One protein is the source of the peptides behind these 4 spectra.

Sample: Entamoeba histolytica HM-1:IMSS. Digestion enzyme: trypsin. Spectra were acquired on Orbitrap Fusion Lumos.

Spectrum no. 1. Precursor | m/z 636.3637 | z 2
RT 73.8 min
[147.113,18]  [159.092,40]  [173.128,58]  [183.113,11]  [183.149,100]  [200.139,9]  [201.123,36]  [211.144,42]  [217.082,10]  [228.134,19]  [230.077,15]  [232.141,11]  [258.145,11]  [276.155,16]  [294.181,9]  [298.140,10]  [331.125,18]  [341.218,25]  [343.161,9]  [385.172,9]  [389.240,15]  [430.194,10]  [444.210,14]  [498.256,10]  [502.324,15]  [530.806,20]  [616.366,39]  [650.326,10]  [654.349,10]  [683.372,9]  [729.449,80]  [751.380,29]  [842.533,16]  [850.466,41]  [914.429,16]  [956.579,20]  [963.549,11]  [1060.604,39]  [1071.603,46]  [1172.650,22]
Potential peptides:
* VTDNIINLLEK	99%
Peaks accounted for: 147.113 is y1; 173.128 is a2; 183.113 is b2-18; 200.139 is int. NI-28; 201.123 is b2; 217.082 is int. TD; 228.134 is int. NI; 230.077 is int. DN; 258.145 is y2-18; 276.155 is y2; 298.140 is b3-18; 331.125 is int. TDN; 341.218 is int. NII; 343.161 is int. DNI; 389.240 is y3; 430.194 is b4; 444.210 is int. TDNI; 502.324 is y4; 616.366 is y5; 729.449 is y6; 842.533 is y7; 956.579 is y8; 1071.603 is y9; 1172.650 is y10

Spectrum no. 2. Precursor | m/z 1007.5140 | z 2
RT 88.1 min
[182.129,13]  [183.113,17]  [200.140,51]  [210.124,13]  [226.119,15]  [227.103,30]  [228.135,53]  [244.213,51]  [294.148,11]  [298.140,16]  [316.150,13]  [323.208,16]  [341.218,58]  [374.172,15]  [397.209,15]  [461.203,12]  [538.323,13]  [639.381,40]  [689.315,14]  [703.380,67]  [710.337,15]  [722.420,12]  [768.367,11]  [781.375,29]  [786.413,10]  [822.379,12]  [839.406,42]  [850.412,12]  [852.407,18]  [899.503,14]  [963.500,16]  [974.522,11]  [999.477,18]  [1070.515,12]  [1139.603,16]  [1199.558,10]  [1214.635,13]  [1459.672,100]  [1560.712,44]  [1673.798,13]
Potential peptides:
* QVLITPYEAFAAFDDSVK	99%
Peaks accounted for: 200.140 is a2; 210.124 is b2-18; 228.135 is b2; 323.208 is b3-18; 341.218 is b3; 461.203 is int. PYEA; 538.323 is b5-17; 710.337 is y6; 781.375 is y7; 852.407 is y8; 999.477 is y9; 1070.515 is y10; 1199.558 is y11; 1459.672 is y13; 1560.712 is y14; 1673.798 is y15

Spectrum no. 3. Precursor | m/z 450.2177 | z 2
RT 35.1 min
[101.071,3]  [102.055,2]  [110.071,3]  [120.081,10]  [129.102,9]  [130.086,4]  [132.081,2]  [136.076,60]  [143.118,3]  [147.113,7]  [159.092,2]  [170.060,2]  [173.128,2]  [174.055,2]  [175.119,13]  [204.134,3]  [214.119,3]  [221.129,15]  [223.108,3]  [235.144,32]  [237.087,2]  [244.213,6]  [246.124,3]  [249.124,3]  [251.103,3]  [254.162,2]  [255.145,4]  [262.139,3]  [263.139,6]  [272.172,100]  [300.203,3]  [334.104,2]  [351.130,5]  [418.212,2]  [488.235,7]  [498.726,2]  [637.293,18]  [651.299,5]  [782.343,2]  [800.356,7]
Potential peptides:
* VYSYDPR	99%
Peaks accounted for: 136.076 is imm Y; 175.119 is y1; 223.108 is int. YS-28; 235.144 is a2; 251.103 is int. YS; 254.162 is y2-18; 255.145 is y2-17; 263.139 is b2; 272.172 is y2; 637.293 is y5; 782.343 is y6-18; 800.356 is y6

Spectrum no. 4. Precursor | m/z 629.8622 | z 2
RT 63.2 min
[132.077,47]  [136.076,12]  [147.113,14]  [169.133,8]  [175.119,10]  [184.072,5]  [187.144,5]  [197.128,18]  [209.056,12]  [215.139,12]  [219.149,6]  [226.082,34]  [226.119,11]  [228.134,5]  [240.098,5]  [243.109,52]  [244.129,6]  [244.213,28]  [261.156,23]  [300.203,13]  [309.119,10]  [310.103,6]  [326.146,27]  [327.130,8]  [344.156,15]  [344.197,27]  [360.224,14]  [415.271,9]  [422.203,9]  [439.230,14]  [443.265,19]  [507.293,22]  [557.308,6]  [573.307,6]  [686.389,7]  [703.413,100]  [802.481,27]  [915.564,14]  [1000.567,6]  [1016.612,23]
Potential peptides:
* NQTLVPVFVNK	99%
Peaks accounted for: 147.113 is y1; 169.133 is int. VP-28; 187.144 is int. TL-28; 197.128 is int. VP; 215.139 is int. TL; 226.082 is b2-17; 243.109 is b2; 244.129 is y2-17; 261.156 is y2; 326.146 is b3-18; 327.130 is b3-17; 344.156 is b3; 344.197 is int. PVF; 360.224 is y3; 439.230 is b4-18; 443.265 is int. VPVF; 507.293 is y4; 557.308 is int. PVFVN; 686.389 is y6-17; 703.413 is y6; 802.481 is y7; 915.564 is y8; 1016.612 is y9

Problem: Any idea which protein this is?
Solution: 2-(3-amino-3-carboxypropyl)histidine synthase subunit 1 (EHI_199050, C4LWV1).

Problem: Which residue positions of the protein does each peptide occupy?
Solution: VYSYDPR (196-202), NQTLVPVFVNK (203-213), VTDNIINLLEK (248-258), QVLITPYEAFAAFDDSVK (303-320).

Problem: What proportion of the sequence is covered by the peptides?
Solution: 14% of the protein: 47 of 344 residues.